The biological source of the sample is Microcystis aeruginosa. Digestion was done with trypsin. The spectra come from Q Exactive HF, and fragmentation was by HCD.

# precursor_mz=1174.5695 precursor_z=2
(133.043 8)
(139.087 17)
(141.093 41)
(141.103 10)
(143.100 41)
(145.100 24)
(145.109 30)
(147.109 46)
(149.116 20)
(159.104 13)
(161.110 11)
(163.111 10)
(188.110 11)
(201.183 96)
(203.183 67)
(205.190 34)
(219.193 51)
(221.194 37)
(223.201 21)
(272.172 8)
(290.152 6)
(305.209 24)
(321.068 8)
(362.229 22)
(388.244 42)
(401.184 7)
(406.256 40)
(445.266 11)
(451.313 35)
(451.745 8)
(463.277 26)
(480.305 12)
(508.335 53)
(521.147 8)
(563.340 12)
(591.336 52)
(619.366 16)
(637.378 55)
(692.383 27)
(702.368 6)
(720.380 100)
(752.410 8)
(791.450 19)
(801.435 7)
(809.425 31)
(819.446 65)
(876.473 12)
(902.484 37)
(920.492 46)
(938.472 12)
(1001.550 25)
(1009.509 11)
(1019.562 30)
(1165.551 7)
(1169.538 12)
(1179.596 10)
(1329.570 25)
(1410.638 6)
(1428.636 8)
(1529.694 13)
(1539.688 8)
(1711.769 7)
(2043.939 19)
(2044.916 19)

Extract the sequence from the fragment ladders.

With m/z 1174.5695 and charge 2+, the precursor has a neutral mass of 2347.124 Da.

y series (read from the C-terminus; start 19.018, water plus a proton):
y1 451.313: +432.295 = K(+304.21)
y2 508.335: +57.022 = G
y3 637.378: +129.043 = E
y4 752.410: +115.032 = D
y5 809.425: +57.015 = G
y6 938.472: +129.047 = E
y7 1009.509: +71.037 = A
y8 1169.538: +160.029 = C(+57.02)
y9 1329.570: +160.032 = C(+57.02)
y10 1428.636: +99.066 = V
y11 1529.694: +101.058 = T
Spacing between the final y ion and MH+: 818.44 = a stretch that the mass alone does not identify

b series, N-terminal end first, starting from the mass of a proton (1.007):
b1 406.256: +405.249 = T with the terminal +304.21
b2 463.277: +57.021 = G
b3 591.336: +128.059 = Q
b4 720.380: +129.044 = E
b5 819.446: +99.066 = V
b6 920.492: +101.046 = T
b7 1019.562: +99.070 = V
b8 1179.596: +160.034 = C(+57.02)
b(n) 1539.688: +360.092 = a stretch that the mass alone does not identify

Sequence matched: [iTRAQ8plex]-TGQEVTVC[Carbamidomethyl]C[Carbamidomethyl]AEGDEGK[iTRAQ8plex] (theoretical mass 2347.125 Da).

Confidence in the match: 0.99
Peak assignments: Imm-C(cam) at 133.043 | whole tag at 305.209 | internal C[Carbamidomethyl]C[Carbamidomethyl] at 321.068 | b1 at 406.256 | b2-H2O at 445.266 | y1 at 451.313 | b2 at 463.277 | y2 at 508.335 | internal C[Carbamidomethyl]C[Carbamidomethyl]AE at 521.147 | a3 at 563.340 | b3 at 591.336 | y3-H2O at 619.366 | y3 at 637.378 | a4 at 692.383 | b4-H2O at 702.368 | b4 at 720.380 | y4 at 752.410 | a5 at 791.450 | b5-H2O at 801.435 | y5 at 809.425 | b5 at 819.446 | b6-H2O at 902.484 | b6 at 920.492 | y6 at 938.472 | b7-H2O at 1001.550 | y7 at 1009.509 | b7 at 1019.562 | precursor-H2O²⁺ at 1165.551 | y8 at 1169.538 | b8 at 1179.596 | y9 at 1329.570 | b10 at 1410.638 | y10 at 1428.636 | y11 at 1529.694 | b11 at 1539.688 | b13 at 1711.769